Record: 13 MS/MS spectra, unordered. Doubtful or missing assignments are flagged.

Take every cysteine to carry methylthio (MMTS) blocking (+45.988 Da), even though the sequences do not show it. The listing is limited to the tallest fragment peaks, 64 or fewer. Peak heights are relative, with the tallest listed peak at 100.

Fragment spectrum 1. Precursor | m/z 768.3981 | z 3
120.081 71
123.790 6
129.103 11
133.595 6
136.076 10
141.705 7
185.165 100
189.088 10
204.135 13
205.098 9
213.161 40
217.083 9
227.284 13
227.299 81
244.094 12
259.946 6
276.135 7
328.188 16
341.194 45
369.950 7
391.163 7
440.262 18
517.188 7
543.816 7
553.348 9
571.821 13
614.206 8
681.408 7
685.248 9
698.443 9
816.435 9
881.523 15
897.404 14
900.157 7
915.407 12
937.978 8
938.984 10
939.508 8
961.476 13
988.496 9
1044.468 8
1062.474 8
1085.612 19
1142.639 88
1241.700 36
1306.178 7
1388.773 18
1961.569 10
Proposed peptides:
  LVDTN[Deamidated]GAGDAFVGGFLSQLVHGK (0.85)
Precursor error: +5.7 ppm | Matched intensity: 73% | Observed mass: 2302.172 Da | Residues the ladder does not order: L1-V2, N5-A7, G8-A10, G14-F15, L16-S17, G22-K23
Interpreted peaks: 120.08 F immonium, 129.10 y1-H2O, 185.17 a2, 189.09 int DT-CO, 204.14 y2, 205.10 int GF, 213.16 b2, 217.08 int DT, 244.09 int N[Deamidated]GA, 328.19 b3, 341.19 y3, 391.16 int GDAF, 440.26 y4, 553.35 y5, 571.82 y11²⁺, 681.41 y6, 816.44 y16²⁺, 881.52 y8, 897.40 b10-H2O, 915.41 b10, 937.98 y19²⁺, 988.50 y20²⁺, 1044.47 b11-H2O, 1062.47 b11, 1085.61 y10, 1142.64 y11, 1241.70 y12, 1388.77 y13

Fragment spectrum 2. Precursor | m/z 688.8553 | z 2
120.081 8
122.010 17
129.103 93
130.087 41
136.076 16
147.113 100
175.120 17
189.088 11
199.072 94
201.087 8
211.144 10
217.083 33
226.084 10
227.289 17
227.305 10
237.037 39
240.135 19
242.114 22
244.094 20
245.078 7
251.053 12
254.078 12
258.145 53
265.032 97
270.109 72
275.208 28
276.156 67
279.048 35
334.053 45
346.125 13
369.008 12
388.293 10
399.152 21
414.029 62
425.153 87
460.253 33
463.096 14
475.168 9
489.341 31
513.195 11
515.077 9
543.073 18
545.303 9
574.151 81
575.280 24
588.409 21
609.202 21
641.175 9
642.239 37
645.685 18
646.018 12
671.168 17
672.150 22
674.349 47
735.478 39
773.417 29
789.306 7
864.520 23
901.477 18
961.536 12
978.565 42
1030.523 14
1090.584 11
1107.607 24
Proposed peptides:
  TN[Ammonia-loss]AENEFVTIKK (0.75)
Observed mass: 1375.696 Da
Interpreted peaks: 120.08 F immonium, 129.10 y1-H2O, 130.09 y1-NH3, 147.11 y1, 199.07 b2, 242.11 a3, 270.11 b3, 275.21 y2, 388.29 y3, 399.15 b4, 489.34 y4, 513.20 b5, 545.30 y9-H2O²⁺, 588.41 y5, 642.24 b6, 735.48 y6, 789.31 b7, 864.52 y7, 961.54 y8-NH3, 978.57 y8, 1090.58 y9-NH3, 1107.61 y9

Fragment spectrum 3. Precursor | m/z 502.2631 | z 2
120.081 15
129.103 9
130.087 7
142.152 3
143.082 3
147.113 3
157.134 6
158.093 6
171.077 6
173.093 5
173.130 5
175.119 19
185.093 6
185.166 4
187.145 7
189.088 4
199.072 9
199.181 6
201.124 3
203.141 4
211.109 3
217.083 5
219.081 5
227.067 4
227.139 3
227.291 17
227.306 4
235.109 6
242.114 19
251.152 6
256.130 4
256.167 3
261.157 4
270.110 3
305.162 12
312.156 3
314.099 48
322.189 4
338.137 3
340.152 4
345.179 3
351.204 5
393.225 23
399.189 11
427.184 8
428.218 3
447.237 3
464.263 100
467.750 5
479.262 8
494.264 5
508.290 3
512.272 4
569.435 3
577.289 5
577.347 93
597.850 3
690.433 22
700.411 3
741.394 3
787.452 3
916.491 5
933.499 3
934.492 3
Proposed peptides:
  DTD[Dehydrated]ILAAFR (0.85)
Precursor error: -1.8 ppm | Matched intensity: 65% | Observed mass: 1002.512 Da | Residues the ladder does not order: D1-T2
Interpreted peaks: 120.08 F immonium, 143.08 int AA, 158.09 y1-NH3, 175.12 y1, 189.09 a2, 199.07 b2-H2O, 211.11 int D[Dehydrated]I, 217.08 b2, 256.17 int LAA, 305.16 y2-NH3, 312.16 int TD[Dehydrated]I, 314.10 b3, 322.19 y2, 393.23 y3, 399.19 a4, 427.18 b4, 447.24 y4-NH3, 464.26 y4, 577.35 y5, 690.43 y6, 787.45 y7

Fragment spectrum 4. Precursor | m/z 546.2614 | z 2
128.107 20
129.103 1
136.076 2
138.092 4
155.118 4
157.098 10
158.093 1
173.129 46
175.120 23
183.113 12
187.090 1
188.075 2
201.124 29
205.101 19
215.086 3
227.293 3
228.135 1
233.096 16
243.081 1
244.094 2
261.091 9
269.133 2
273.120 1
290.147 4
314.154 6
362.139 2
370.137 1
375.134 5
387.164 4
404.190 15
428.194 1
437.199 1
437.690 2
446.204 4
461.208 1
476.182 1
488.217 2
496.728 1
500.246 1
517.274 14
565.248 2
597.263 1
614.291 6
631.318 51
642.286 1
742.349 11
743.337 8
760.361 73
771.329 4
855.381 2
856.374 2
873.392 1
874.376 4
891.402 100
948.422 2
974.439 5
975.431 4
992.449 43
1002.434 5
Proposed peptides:
  VTMQ[Deamidated]NLNDR (0.99)
Precursor error: +0.5 ppm | Matched intensity: 88% | Observed mass: 1090.508 Da | Residues the ladder does not order: none
Interpreted peaks: 158.09 y1-NH3, 173.13 a2, 175.12 y1, 183.11 b2-H2O, 201.12 b2, 205.10 int TM-CO, 215.09 int TM-H2O, 228.14 int NL, 233.10 int TM, 244.09 int Q[Deamidated]N, 261.09 int MQ[Deamidated], 273.12 y2-NH3, 290.15 y2, 314.15 b3-H2O, 362.14 int TMQ[Deamidated], 375.13 int MQ[Deamidated]N, 387.16 y3-NH3, 404.19 y3, 437.20 y7-H2O²⁺, 437.69 y7-NH3²⁺, 446.20 y7²⁺, 461.21 b4, 476.18 int TMQ[Deamidated]N, 488.22 y8-NH3²⁺, 496.73 y8²⁺, 500.25 y4-NH3, 517.27 y4, 614.29 y5-NH3, 631.32 y5, 742.35 y6-H2O, 743.34 y6-NH3, 760.36 y6, 873.39 y7-H2O, 874.38 y7-NH3, 891.40 y7, 974.44 y8-H2O, 975.43 y8-NH3, 992.45 y8

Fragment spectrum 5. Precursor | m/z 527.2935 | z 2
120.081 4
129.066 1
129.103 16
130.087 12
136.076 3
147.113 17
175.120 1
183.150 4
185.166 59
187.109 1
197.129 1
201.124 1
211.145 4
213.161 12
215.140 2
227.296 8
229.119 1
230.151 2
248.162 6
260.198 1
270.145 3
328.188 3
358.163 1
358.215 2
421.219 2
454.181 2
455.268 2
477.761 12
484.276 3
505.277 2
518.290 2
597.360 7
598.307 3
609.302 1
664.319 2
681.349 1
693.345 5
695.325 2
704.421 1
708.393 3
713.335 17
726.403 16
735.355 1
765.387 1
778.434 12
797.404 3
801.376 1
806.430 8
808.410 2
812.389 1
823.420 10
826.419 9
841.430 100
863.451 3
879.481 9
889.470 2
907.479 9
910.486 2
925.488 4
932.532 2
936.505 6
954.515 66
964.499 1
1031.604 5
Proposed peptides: no peptide assigned
Observed mass: 1052.572 Da

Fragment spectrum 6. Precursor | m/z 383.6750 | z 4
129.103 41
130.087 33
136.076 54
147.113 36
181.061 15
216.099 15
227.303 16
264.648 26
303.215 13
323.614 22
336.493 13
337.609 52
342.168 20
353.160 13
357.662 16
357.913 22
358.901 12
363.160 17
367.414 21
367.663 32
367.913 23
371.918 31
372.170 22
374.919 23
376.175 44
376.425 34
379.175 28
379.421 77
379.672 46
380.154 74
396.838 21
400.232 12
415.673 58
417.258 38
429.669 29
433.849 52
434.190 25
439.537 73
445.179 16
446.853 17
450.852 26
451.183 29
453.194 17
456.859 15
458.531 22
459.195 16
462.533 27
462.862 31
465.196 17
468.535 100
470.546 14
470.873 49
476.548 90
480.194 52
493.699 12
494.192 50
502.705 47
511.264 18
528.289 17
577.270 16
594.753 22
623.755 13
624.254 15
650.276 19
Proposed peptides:
  SQYEQLAEQNRK with a calcium ion in place of two protons (+37.947 Da) (unlocalised) (0.40)
Observed mass: 1530.671 Da
Interpreted peaks: 129.10 y1-H2O, 130.09 y1-NH3, 136.08 Y immonium, 147.11 y1, 216.10 b2, 264.65 y4-NH3²⁺, 303.22 y2, 379.18 p-H2O⁴⁺, 379.42 p-NH3⁴⁺, 379.67 p-NH3⁴⁺ iso1, 400.23 y3-NH3, 417.26 y3, 439.54 y10³⁺, 528.29 y4-NH3, 577.27 y9²⁺

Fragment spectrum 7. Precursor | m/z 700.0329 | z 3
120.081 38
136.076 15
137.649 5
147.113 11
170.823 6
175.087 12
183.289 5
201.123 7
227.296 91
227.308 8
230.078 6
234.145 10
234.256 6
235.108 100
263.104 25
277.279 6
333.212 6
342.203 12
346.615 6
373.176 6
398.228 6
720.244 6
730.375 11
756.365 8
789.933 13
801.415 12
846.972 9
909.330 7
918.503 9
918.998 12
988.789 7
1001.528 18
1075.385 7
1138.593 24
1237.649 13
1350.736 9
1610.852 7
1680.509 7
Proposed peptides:
  DFGSIDILVHSLANGPEVSK (0.99)
Precursor error: +1.3 ppm | Matched intensity: 58% | Observed mass: 2097.077 Da | Residues the ladder does not order: D1-F2, G3-I5, D6-I7, S11-L12, N14-E17
Interpreted peaks: 120.08 F immonium, 147.11 y1, 201.12 int SI, 234.15 y2, 235.11 a2, 263.10 b2, 333.21 y3, 342.20 int IDI, 730.38 y7, 789.93 y15²⁺, 801.42 y8, 918.50 y18²⁺, 919.00 y18²⁺ iso1, 1001.53 y10, 1138.59 y11, 1237.65 y12, 1350.74 y13

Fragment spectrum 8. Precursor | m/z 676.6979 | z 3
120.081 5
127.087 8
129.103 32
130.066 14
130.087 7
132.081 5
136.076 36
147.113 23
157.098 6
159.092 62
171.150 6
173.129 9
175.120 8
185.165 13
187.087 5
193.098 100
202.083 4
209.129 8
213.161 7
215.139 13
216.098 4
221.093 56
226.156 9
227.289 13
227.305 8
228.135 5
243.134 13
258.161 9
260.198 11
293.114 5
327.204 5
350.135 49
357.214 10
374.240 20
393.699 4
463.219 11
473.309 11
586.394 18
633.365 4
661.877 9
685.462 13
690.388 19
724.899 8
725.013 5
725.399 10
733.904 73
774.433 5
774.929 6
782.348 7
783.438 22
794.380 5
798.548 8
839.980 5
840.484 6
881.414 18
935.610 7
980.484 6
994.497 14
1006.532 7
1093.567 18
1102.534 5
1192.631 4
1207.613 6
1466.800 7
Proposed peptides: unidentified
Observed mass: 2027.072 Da

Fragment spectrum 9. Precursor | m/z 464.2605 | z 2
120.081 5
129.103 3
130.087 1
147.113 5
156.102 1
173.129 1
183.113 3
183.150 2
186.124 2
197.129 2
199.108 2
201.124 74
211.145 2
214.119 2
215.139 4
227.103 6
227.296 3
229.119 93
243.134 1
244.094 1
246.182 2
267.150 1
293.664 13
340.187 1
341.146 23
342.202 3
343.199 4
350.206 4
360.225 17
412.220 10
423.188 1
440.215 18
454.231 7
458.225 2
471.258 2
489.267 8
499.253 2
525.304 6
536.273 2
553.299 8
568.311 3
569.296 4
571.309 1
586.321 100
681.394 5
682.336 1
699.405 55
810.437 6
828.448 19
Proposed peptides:
  VELPENVK (0.99)
Precursor error: -0.9 ppm | Matched intensity: 91% | Observed mass: 926.506 Da | Residues the ladder does not order: none
Interpreted peaks: 129.10 y1-H2O, 130.09 y1-NH3, 147.11 y1, 183.15 int LP-CO, 186.12 int NV-CO, 199.11 int PE-CO, 201.12 a2, 211.15 int LP, 214.12 int NV, 215.14 int EL-CO, 227.10 int PE, 229.12 b2, 243.13 int EL, 244.09 int EN, 246.18 y2, 293.66 y5²⁺, 340.19 int ELP, 341.15 int PEN, 342.20 b3, 343.20 y3-NH3, 350.21 y6²⁺, 360.23 y3, 440.22 int PENV, 454.23 int LPEN, 471.26 y4-H2O, 489.27 y4, 568.31 y5-H2O, 569.30 y5-NH3, 586.32 y5, 681.39 y6-H2O, 682.34 b6, 699.41 y6, 810.44 y7-H2O, 828.45 y7

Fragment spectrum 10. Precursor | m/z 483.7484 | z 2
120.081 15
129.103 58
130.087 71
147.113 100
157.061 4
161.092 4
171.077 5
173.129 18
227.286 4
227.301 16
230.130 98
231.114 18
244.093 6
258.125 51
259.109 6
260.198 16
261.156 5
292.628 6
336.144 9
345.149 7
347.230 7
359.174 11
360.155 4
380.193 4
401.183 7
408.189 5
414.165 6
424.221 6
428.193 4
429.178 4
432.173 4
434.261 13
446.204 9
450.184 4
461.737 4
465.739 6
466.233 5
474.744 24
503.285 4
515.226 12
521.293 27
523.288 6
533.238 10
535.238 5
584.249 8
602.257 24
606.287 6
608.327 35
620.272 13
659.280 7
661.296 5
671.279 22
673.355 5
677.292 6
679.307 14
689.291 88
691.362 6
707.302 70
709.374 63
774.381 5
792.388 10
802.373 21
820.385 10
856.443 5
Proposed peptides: not identified
Observed mass: 965.482 Da

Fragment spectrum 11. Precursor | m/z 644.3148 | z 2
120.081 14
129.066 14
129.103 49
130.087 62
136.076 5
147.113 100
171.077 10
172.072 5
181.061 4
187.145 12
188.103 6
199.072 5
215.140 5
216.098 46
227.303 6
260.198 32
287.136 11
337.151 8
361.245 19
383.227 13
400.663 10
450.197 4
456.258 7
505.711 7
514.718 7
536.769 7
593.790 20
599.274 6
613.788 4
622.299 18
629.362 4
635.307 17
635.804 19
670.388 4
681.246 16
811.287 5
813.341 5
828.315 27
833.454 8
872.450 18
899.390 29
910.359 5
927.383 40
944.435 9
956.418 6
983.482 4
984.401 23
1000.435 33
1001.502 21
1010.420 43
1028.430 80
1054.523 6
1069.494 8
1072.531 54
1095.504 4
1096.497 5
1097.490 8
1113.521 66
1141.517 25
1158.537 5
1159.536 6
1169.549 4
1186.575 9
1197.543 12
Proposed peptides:
  TNAENEFVTIK with a sodium ion in place of a proton (+21.982 Da) (unlocalised) (0.90)
Organism: Homo sapiens | Observed mass: 1286.615 Da
Interpreted peaks: 120.08 F immonium, 129.10 y1-H2O, 130.09 y1-NH3, 147.11 y1, 187.15 int TI-CO, 188.10 a2, 199.07 b2-NH3, 215.14 int TI, 216.10 b2, 260.20 y2, 287.14 b3, 361.25 y3, 536.77 y9²⁺, 593.79 y10²⁺, 635.31 p-H2O²⁺, 635.80 p-NH3²⁺, 681.25 b6, 811.29 b7-NH3, 828.32 b7, 872.45 y7, 899.39 a8, 910.36 b8-NH3, 927.38 b8, 983.48 y8-H2O, 1000.44 a9, 1001.50 y8, 1010.42 b9-H2O, 1028.43 b9, 1054.52 y9-H2O, 1072.53 y9, 1113.52 a10, 1141.52 b10, 1169.55 y10-NH3, 1186.58 y10

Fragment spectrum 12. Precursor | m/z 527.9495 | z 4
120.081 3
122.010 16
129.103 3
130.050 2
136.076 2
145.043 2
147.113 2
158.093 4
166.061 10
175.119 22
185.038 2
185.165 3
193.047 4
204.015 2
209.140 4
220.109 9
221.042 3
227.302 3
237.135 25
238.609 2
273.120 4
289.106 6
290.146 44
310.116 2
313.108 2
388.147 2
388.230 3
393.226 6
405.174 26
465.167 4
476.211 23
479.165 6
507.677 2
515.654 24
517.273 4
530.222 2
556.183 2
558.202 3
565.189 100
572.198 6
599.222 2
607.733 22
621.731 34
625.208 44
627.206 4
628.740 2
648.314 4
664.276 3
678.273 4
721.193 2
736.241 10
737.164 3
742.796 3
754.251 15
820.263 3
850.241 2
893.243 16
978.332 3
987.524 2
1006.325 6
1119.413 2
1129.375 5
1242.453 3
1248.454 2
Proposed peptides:
  VHK[Formyl]ECCHGDLLECADDR (0.90)
Precursor error: -1.1 ppm | Matched intensity: 70% | Organism: Bos taurus | Observed mass: 2107.769 Da | Residues the ladder does not order: V1-H2, E4-C6
Interpreted peaks: 158.09 y1-NH3, 175.12 y1, 193.05 int CA-CO, 209.14 a2, 221.04 int CA, 237.14 b2, 238.61 y4²⁺, 273.12 y2-NH3, 290.15 y2, 310.12 int HGD, 313.11 y5²⁺, 388.15 y3-NH3, 393.23 b3, 405.17 y3, 476.21 y4, 479.17 b7²⁺, 507.68 b8²⁺, 556.18 b9-H2O²⁺, 565.19 b9²⁺, 572.20 int HK[Formyl]EC, 621.73 b10²⁺, 625.21 y5, 678.27 b11²⁺, 736.24 y6-H2O, 742.80 b12²⁺, 754.25 y6, 820.26 b6, 1129.38 b9, 1242.45 b10

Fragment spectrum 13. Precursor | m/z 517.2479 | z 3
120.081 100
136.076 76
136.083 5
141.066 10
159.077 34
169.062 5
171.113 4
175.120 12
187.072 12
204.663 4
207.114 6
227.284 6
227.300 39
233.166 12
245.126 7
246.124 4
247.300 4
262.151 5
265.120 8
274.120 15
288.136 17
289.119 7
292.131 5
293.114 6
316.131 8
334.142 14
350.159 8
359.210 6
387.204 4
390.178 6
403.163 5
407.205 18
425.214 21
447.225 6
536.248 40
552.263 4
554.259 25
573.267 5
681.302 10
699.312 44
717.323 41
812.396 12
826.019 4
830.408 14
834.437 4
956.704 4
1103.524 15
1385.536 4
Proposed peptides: none found
Observed mass: 1548.722 Da

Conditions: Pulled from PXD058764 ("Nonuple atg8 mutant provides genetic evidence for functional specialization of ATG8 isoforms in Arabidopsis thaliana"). Sample organism: Arabidopsis thaliana. The sample: strain: Col-0; material: seedlings, 7-day-old; extract: streptavidin pull-down of biotinylated proteins, on-bead trypsin digest. The proteins underwent trypsin digestion. MS2 spectra: HCD, acquired on Orbitrap Exploris 480.